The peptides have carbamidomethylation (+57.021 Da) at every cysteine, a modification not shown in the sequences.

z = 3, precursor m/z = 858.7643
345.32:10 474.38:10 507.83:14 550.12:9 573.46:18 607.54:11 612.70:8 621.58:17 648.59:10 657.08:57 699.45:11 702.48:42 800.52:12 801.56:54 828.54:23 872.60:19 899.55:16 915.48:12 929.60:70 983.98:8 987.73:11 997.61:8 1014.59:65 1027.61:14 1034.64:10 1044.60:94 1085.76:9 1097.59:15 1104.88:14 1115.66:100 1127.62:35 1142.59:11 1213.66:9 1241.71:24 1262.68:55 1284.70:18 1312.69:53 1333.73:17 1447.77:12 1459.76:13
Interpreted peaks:
ion	m/z
y(3)	345.32
y(4)	474.38
y(5)	573.46
y(6)	702.48
y(7)	801.56
y(8)	872.60
y(9)	929.60
y(10)	1044.60
y(11)	1115.66
y(12)	1262.68
y(13)	1333.73
y(14)	1447.77
b(7)	828.54
b(8)	899.55
b(9)	1014.59
b(9)++	507.83
b(10)	1127.62
b(11)	1241.71
b(11)++	621.58
b(12)	1312.69
b(12)++	657.08
b(13)	1459.76
y(10)-NH3	1027.61
y(11)-H2O	1097.59
b(9)-NH3	997.61
a(7)	800.52
a(11)	1213.66
Candidate peptides: {"VDTDRLQADINAFADGAVEVEGLR": "99%"}
Theoretical neutral mass: 2573.2722 Da | Share of listed intensity explained: 86% | Bonds covered: 15 of 23 | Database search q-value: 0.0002

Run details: Sample conditions: run type: fraction series; organism: Candidatus Nanohaloarchaeum antarcticus with Halorubrum lacusprofundi (enrichment co-culture); material: cells (whole cell protein extract); extract: SDS-PAGE gel slice, in-gel trypsin digest; fraction: gel slice 52-95 kDa. Proteins were proteolysed with trypsin. Acquisition was done on Orbitrap Fusion Lumos. Fragment m/z values are accurate only to about 0.5.